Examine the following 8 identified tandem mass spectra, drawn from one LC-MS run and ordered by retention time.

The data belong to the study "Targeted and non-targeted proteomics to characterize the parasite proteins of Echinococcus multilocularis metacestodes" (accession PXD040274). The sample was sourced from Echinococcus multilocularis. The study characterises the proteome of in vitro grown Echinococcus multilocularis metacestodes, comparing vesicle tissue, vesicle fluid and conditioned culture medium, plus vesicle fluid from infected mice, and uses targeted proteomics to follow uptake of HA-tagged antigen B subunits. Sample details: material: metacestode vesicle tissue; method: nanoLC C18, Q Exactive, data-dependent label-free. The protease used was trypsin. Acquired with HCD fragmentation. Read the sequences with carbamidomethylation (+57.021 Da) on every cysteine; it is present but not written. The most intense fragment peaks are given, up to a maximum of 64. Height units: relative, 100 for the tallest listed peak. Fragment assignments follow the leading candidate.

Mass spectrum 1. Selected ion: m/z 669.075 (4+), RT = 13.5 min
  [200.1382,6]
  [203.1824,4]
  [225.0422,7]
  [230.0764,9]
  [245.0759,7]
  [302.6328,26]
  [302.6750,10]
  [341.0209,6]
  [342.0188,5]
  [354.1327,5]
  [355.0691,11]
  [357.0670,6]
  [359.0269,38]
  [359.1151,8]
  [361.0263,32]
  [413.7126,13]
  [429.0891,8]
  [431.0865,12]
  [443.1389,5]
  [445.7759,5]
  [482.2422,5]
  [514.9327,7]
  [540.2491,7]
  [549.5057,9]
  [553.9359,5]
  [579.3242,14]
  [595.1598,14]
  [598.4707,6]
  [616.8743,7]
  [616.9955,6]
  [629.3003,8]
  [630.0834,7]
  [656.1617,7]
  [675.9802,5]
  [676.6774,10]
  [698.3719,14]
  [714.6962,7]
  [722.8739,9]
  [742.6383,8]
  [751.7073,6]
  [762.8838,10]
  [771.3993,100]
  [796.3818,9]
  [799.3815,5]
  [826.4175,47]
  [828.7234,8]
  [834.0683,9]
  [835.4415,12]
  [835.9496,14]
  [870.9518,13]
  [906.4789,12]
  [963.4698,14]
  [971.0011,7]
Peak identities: 826.42 -> y7, 413.71 -> y7^2+, 963.47 -> y8 +H, 482.24 -> y8^2+, 722.87 -> y12^2+, 771.40 -> y13^2+ +P, 835.44 -> y14^2+ +K, 870.95 -> y15^2+ +A, 906.48 -> y16^2+ +A, 971.00 -> y17^2+ +E, 676.68 -> y18^3+ +S, 714.70 -> y19^3+ +N, 834.07 -> y22^3+ +NDE, 762.88 -> y13-NH3^2+, 200.14 -> int AK, 230.08 -> int ND, 245.08 -> int DE, 579.32 -> int PPQQK, 835.95 -> y14^2+ iso1
Best candidate: ATNDENSEAAKPPQQKHPTNNQPR at M+1
Reliability: highly likely
PTMs: none
Calculated monoisotopic mass: 2671.2699 Da

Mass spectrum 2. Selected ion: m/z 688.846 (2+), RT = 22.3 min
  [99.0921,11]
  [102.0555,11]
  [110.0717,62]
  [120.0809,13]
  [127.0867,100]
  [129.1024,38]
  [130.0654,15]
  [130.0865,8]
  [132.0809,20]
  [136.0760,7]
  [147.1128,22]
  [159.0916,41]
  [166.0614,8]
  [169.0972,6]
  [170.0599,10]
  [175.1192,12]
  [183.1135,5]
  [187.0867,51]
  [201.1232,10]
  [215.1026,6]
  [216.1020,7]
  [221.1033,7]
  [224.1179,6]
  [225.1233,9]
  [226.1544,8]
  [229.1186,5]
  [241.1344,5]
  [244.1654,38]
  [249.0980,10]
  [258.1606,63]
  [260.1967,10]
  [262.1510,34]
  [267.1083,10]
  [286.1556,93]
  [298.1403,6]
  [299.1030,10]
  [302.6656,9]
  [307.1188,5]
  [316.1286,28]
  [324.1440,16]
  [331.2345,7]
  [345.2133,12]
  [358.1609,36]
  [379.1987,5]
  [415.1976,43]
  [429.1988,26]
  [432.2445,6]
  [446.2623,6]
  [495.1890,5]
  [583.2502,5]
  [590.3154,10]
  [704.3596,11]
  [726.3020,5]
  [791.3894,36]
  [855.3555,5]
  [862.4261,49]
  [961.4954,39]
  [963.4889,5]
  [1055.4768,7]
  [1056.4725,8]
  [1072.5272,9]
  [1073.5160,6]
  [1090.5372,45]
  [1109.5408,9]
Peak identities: 147.11 -> y1 +K, 244.17 -> y2 +P, 345.21 -> y3 +T, 432.24 -> y4 +S, 590.32 -> y6 +GT, 704.36 -> y7 +N, 791.39 -> y8 +S, 862.43 -> y9 +A, 961.50 -> y10 +V, 1090.54 -> y11 +E, 286.16 -> b2 +VW, 415.20 -> b3 +E, 129.10 -> y1-H2O, 130.09 -> y1-NH3, 226.15 -> y2-H2O, 1072.53 -> y11-H2O, 1073.52 -> y11-NH3, 258.16 -> a2, 201.12 -> int EV-CO, 229.12 -> int EV, 316.13 -> int WE, 102.06 -> imm E, 159.09 -> imm W
Best candidate: VWEVASNGTSTPK at M+1
Reliability: almost certain
PTMs: none
Calculated monoisotopic mass: 1374.6779 Da

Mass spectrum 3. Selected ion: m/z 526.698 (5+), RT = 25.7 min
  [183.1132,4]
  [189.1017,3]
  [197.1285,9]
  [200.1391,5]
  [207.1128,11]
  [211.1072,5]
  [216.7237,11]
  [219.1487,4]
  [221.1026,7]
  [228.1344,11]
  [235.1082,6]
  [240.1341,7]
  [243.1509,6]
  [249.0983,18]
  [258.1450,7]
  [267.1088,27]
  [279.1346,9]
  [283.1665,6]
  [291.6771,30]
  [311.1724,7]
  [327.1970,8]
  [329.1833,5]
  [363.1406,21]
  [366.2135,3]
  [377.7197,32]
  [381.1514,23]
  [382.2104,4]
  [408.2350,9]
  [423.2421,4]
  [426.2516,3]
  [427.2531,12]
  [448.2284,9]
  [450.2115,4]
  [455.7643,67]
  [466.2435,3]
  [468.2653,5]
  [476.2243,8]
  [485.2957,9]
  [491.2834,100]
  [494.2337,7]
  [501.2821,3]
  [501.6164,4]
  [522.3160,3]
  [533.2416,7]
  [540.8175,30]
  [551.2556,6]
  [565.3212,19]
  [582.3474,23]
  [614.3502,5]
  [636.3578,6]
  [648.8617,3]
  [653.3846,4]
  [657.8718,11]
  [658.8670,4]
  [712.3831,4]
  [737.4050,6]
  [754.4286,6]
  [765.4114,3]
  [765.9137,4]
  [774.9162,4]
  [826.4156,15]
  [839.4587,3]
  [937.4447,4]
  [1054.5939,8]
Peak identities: 485.30 -> y4, 243.15 -> y4^2+, 582.35 -> y5 +P, 291.68 -> y5^2+, 653.38 -> y6 +A, 327.20 -> y6^2+, 754.43 -> y7 +T, 377.72 -> y7^2+, 427.25 -> y8^2+ +V, 455.76 -> y9^2+ +G, 491.28 -> y10^2+ +A, 540.82 -> y11^2+ +V, 614.35 -> y12^2+ +F, 657.87 -> y13^2+ +S, 267.11 -> b2 +EH, 381.15 -> b3 +N, 494.23 -> b4 +I, 551.26 -> b5 +G, 468.27 -> y4-NH3, 565.32 -> y5-NH3, 283.17 -> y5-NH3^2+, 636.36 -> y6-NH3, 737.41 -> y7-NH3, 249.10 -> b2-H2O, 363.14 -> b3-H2O, 476.22 -> b4-H2O, 533.24 -> b5-H2O, 648.86 -> b12-NH3^2+, 765.41 -> b14-H2O^2+, 765.91 -> b14-NH3^2+, 466.24 -> a4, 197.13 -> int PV, 200.14 -> int NI-CO, 207.11 -> int SF-CO, 228.13 -> int NI, 235.11 -> int SF, 240.13 -> int GVT-H2O, 258.15 -> int GVT, 329.18 -> int AGVT, 382.21 -> int NIGP, 408.24 -> int PPGR
Best candidate: EHNIGPNKKPVVSFVAGVTAPPGRR at M+2
Reliability: highly likely
PTMs: none
Calculated monoisotopic mass: 2626.4456 Da

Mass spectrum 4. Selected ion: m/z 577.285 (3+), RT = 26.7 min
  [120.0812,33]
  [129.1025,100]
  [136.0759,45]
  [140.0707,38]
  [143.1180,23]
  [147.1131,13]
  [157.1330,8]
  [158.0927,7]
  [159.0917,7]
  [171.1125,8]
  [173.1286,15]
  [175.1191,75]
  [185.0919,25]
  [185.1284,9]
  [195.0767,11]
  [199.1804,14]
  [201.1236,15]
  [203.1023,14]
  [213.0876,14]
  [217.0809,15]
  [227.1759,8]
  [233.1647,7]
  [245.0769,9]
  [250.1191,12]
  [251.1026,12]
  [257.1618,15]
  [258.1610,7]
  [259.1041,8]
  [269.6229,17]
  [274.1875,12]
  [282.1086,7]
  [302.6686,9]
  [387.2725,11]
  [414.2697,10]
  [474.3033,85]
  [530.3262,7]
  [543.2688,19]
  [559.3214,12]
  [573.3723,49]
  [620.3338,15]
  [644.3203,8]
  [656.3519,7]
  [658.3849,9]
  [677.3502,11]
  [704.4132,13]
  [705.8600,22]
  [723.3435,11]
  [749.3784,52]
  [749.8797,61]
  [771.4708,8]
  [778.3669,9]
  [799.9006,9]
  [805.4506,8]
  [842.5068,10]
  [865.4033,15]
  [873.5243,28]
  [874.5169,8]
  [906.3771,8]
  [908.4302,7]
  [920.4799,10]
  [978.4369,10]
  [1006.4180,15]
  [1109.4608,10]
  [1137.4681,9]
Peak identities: 175.12 -> y1 +R, 274.19 -> y2 +V, 387.27 -> y3 +I, 474.30 -> y4 +S, 573.37 -> y5 +V, 704.41 -> y6 +M, 920.48 -> y8 +DT, 620.33 -> y10^2+ +YR, 677.35 -> y11^2+ +N, 705.86 -> y12^2+ +G, 749.38 -> y13^2+ +S, 799.90 -> y14^2+ +T, 158.09 -> y1-NH3, 257.16 -> y2-NH3, 213.09 -> b2-H2O, 1006.42 -> b9-H2O, 1137.47 -> b10-H2O, 203.10 -> a2, 173.13 -> int SI-CO, 201.12 -> int SI, 217.08 -> int DT, 259.10 -> int SGN, 136.08 -> imm Y, 749.88 -> y13^2+ iso1
Best candidate: ETSGNYRDTMVSIVR at M+2
Reliability: almost certain
PTMs: none
Calculated monoisotopic mass: 1726.8308 Da

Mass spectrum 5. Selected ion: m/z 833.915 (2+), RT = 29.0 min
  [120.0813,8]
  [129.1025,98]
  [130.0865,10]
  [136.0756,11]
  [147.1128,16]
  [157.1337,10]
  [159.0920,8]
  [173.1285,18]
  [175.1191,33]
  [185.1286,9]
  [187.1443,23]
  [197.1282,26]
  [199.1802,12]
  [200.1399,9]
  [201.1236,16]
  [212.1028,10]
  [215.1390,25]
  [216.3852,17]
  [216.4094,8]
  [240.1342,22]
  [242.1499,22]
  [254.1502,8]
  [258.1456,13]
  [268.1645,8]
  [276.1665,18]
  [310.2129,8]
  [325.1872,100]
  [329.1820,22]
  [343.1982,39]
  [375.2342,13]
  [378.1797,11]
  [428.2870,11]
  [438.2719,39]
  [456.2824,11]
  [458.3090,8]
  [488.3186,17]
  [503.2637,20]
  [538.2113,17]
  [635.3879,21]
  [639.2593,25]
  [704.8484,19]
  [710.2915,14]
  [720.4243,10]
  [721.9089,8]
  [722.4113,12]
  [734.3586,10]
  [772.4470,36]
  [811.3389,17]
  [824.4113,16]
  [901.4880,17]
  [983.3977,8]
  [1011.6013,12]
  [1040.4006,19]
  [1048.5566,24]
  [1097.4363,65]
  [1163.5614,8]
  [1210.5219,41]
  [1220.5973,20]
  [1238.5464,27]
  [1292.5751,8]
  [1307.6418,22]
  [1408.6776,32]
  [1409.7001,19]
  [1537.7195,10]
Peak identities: 175.12 -> y1 +R, 276.17 -> y2 +T, 375.23 -> y3 +V, 488.32 -> y4 +L, 635.39 -> y5 +F, 772.45 -> y6 +H, 901.49 -> y7 +E, 1048.56 -> y8 +F, 1220.60 -> y10 +GD, 1307.64 -> y11 +S, 1408.68 -> y12 +T, 704.85 -> y12^2+, 1537.72 -> y13 +E, 258.15 -> b2 +KE, 240.13 -> b2-H2O, 824.41 -> parent-H2O^2+, 120.08 -> imm F
Best candidate: KETSGDFEHFLVTR at M+1
Reliability: almost certain
PTMs: none
Calculated monoisotopic mass: 1664.8158 Da

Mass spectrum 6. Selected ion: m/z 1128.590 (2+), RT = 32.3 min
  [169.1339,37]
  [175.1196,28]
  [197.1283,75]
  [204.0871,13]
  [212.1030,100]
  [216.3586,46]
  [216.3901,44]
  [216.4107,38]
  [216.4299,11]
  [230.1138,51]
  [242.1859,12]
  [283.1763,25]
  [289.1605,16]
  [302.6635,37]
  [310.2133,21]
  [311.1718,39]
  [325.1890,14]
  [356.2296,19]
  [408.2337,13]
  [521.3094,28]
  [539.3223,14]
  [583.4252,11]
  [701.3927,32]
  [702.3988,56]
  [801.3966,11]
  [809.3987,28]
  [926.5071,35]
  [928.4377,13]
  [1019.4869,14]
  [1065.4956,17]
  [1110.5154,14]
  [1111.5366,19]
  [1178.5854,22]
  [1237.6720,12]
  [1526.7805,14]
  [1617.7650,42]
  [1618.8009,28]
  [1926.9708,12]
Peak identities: 928.44 -> y8, 1065.50 -> y9 +H, 1178.59 -> y10 +L, 809.40 -> y14^2+, 230.11 -> b3 +GAT, 212.10 -> b3-H2O, 311.17 -> b4-H2O, 310.21 -> int PVI, 325.19 -> int PIN
Best candidate: GATVPVIPINDLHSQNTTYSK at M+1
Reliability: highly likely
Next best: GATVPIVPINDLHSQNTTYSK at M+1 (less likely)
These differ by one swap of neighbours.
PTMs: none
Calculated monoisotopic mass: 2254.1594 Da

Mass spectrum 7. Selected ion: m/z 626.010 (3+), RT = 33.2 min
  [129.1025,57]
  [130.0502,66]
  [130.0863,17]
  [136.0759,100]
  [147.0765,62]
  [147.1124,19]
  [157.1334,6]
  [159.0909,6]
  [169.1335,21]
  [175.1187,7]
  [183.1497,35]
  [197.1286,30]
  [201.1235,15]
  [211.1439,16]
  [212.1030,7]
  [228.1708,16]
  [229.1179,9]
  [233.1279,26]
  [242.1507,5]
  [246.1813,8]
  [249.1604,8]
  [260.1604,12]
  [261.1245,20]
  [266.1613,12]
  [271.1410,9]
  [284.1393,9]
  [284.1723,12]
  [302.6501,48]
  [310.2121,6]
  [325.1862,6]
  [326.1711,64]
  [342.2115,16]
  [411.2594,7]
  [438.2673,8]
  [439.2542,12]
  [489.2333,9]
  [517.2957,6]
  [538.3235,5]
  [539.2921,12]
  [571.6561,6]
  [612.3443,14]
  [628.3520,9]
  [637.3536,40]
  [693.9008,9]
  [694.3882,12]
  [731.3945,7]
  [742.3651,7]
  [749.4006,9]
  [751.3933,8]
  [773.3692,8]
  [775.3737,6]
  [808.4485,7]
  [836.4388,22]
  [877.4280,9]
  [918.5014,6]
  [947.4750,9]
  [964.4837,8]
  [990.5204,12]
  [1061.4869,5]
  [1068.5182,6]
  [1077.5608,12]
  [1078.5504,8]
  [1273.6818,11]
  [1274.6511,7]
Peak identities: 147.11 -> y1 +K, 284.17 -> y2 +H, 612.34 -> y6, 749.40 -> y7 +H, 836.44 -> y8 +S, 964.48 -> y9 +Q, 1077.56 -> y10 +L, 539.29 -> y10^2+, 1273.68 -> y12 +PV, 637.35 -> y12^2+, 693.90 -> y13^2+ +L, 261.12 -> b2 +YP, 489.23 -> b4 +LD, 129.10 -> y1-H2O, 130.09 -> y1-NH3, 266.16 -> y2-H2O, 731.39 -> y7-H2O, 947.48 -> y9-NH3, 628.35 -> y12-H2O^2+, 233.13 -> a2, 310.21 -> int LPV, 326.17 -> int PLD, 438.27 -> int PVLQ, 439.25 -> int PLDL, 136.08 -> imm Y
Best candidate: YPLDLPVLQSHGASLHK at M+1
Reliability: almost certain
PTMs: none
Calculated monoisotopic mass: 1874.0050 Da

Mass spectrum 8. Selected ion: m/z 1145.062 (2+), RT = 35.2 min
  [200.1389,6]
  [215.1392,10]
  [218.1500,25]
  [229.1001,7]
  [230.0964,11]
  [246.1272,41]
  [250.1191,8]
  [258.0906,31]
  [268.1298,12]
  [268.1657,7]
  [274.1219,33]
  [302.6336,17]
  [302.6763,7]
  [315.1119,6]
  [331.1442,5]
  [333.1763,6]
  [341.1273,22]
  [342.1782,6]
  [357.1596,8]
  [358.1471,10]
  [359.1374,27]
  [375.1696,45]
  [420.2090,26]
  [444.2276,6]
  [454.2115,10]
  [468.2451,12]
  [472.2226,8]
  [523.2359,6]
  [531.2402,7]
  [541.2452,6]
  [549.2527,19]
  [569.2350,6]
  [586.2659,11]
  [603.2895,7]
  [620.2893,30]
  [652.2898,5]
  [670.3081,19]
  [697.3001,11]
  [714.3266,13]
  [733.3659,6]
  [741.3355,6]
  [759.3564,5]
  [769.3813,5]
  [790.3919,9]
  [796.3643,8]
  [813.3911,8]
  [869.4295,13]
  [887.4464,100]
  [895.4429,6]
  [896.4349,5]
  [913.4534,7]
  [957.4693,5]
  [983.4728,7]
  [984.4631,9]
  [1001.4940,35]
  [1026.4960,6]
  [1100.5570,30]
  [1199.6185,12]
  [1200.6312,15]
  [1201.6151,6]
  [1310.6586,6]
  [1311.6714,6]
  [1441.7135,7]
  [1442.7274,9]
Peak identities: 218.15 -> y2 +AK, 333.18 -> y3 +D, 420.21 -> y4 +S, 549.25 -> y5 +E, 620.29 -> y6 +A, 733.37 -> y7 +L, 790.39 -> y8 +G, 887.45 -> y9 +P, 1001.49 -> y10 +N, 1100.56 -> y11 +V, 1199.62 -> y12 +V, 274.12 -> b2 +CL, 375.17 -> b3 +T, 472.22 -> b4 +P, 200.14 -> y2-H2O, 531.24 -> y5-H2O, 869.43 -> y9-H2O, 983.47 -> y10-H2O, 984.46 -> y10-NH3, 1310.66 -> y13-NH3, 357.16 -> b3-H2O, 454.21 -> b4-H2O, 246.13 -> a2, 444.23 -> a4, 215.14 -> int LT, 230.10 -> int PC-CO, 258.09 -> int PC, 268.17 -> int PGL, 341.13 -> int TPC-H2O, 342.18 -> int NQV, 359.14 -> int TPC, 468.25 -> int PGLAE, 586.27 -> int PCTLN, 714.33 -> int PCTLNQ, 1200.63 -> y12 iso1, 1311.67 -> y13-NH3 iso1
Best candidate: CLTPCTLNQVVNPGLAESDAK at M+2
Reliability: highly likely
PTMs: only the fixed ones
Calculated monoisotopic mass: 2286.0984 Da